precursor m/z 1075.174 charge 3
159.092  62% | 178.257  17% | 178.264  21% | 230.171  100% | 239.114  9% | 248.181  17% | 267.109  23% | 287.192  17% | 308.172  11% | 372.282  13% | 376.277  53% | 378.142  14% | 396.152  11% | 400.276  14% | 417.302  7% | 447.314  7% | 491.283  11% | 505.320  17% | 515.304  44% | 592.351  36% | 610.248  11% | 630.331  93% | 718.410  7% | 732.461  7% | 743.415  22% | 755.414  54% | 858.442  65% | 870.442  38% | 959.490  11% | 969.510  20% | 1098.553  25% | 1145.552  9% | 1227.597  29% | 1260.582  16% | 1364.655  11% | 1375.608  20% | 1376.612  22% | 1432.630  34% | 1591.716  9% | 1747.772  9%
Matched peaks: 376.28 -> y1 +K(tmt), 505.32 -> y2 +E, 592.35 -> y3 +S, 755.41 -> y4 +Y, 870.44 -> y5 +D, 969.51 -> y6 +V, 1098.55 -> y7 +E, 1227.60 -> y8 +E, 1364.66 -> y9 +H, 287.19 -> b1 +(tmt)-G, 400.28 -> b2 +L, 515.30 -> b3 +D, 630.33 -> b4 +D, 743.42 -> b5 +L, 858.44 -> b6 +D, 959.49 -> b7 +T, 1145.55 -> b9 +DA, 1260.58 -> b10 +D, 1375.61 -> b11 +D, 1432.63 -> b12 +G, 372.28 -> a2, 239.11 -> int HE-CO, 267.11 -> int HE, 308.17 -> int GLH, 378.14 -> int HEE-H2O, 396.15 -> int HEE, 159.09 -> imm(W), 230.17 -> whole tag, 1376.61 -> b11 isotope
Call: (tmt)-GLDDLDTDADDGWAGLHEEVDYSEK(tmt)
Match probability: 99%
Mods: a TMT 6/10/11-plex tag on the N-terminus and a TMT 6/10/11-plex tag on K25; Monoisotopic mass: 3222.4883 Da; Intensity explained: 88%; Cleavages seen: 20 of 24; Observed mass: 3222.500 Da; Residues whose order the peaks leave open: D8-A9, W13-L16

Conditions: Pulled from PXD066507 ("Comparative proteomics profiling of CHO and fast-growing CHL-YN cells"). The specimen is from Cricetulus griseus. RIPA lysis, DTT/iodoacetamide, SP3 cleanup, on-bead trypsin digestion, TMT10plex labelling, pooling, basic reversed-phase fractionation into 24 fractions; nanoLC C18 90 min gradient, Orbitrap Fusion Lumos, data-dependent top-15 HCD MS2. Sample conditions: tmt channels: CHO-K1-IgG cells, CHL-YN-IgG cells, lung tissue (triplicates); fraction: 24. The peptides come from proteins digested with trypsin. Instrument: Orbitrap Fusion Lumos; fragmentation: HCD.